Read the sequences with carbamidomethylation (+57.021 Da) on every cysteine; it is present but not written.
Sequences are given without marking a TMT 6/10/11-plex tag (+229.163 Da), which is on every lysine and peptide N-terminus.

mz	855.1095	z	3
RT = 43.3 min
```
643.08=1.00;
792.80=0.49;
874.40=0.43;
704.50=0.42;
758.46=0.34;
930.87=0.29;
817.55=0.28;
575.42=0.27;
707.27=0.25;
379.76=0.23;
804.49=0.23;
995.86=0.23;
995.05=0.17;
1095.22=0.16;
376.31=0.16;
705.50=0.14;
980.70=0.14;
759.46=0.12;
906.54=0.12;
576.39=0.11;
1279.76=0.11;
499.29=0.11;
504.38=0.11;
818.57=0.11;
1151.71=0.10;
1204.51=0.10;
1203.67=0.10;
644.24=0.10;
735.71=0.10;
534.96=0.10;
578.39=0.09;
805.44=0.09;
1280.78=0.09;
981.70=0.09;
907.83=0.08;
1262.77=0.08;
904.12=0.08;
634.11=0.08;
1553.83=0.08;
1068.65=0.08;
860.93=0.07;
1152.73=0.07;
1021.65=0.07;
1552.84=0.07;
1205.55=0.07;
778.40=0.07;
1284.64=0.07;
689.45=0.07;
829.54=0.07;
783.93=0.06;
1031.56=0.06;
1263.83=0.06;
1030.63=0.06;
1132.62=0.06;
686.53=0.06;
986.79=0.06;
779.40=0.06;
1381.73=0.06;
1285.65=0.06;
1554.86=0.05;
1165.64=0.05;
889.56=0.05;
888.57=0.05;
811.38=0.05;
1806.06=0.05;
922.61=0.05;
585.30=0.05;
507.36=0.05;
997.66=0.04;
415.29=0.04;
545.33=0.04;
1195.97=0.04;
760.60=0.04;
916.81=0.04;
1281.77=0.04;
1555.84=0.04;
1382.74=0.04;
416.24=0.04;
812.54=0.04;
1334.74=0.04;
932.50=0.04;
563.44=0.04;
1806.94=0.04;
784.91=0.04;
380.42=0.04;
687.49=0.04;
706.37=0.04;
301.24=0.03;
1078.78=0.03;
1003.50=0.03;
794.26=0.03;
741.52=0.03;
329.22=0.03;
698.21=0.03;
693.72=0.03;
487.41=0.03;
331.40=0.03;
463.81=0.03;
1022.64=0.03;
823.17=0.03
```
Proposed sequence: GRAEDAPAATDQGNYIEAQK [firm, 99%]
Molecular formula: C103[13C]8H177N29[15N]2O38; Theoretical neutral mass: 2562.3080 Da; Precursor error: -0.5 ppm; Bond coverage: 15 of 19; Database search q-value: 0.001; Observed mass: 2562.307 Da; Order taken from the database: G1-D5
Interpreted peaks: 376.31 y1, 504.38 y2, 575.42 y3, 704.50 y4, 817.55 y5, 980.70 y6, 1151.71 y8, 1279.76 y9, 1806.06 y15, 758.46 b5, 379.76 b5 2+, 829.54 b6, 463.81 b7 2+, 997.66 b8, 499.29 b8 2+, 1068.65 b9, 534.96 b9 2+, 585.30 b10 2+, 1284.64 b11, 643.08 b11 2+, 707.27 b12 2+, 735.71 b13 2+, 792.80 b14 2+, 874.40 b15 2+, 930.87 b16 2+, 995.05 b17 2+, 1030.63 b18 2+, 487.41 y2-NH3, 686.53 y4-H2O, 1262.77 y9-NH3, 741.52 b5-NH3, 576.39 y3 iso1, 705.50 y4 iso1, 759.46 b5 iso1, 818.57 y5 iso1, 981.70 y6 iso1, 1152.73 y8 iso1, 1263.83 y9-NH3 iso1, 1280.78 y9 iso1, 1285.65 b11 iso1, 1806.94 y15 iso1

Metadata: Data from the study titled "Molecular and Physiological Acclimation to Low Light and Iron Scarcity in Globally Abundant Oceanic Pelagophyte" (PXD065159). Sample organism: Pelagomonas calceolata. The study examines how the marine pelagophyte Pelagomonas calceolata acclimates to combined iron and light limitation. Cultures grown at high or low light and iron replete, deplete, or iron-resupplied were sampled at day and night for TMT-labelled proteomics, pooled into five TMT 10-plex sets with internal reference channels and fractionated by high-pH chromatography. Sample conditions: strain: CCMP1756; material: cells; medium: Aquil synthetic seawater; mixed conditions: iron replete, deplete and resupply at high and low light, day and night, plus pooled reference; fraction: 10. Proteolysis: trypsin. Spectra were recorded on LTQ Orbitrap Velos using CID fragmentation. Fragment m/z values are accurate only to about 0.5.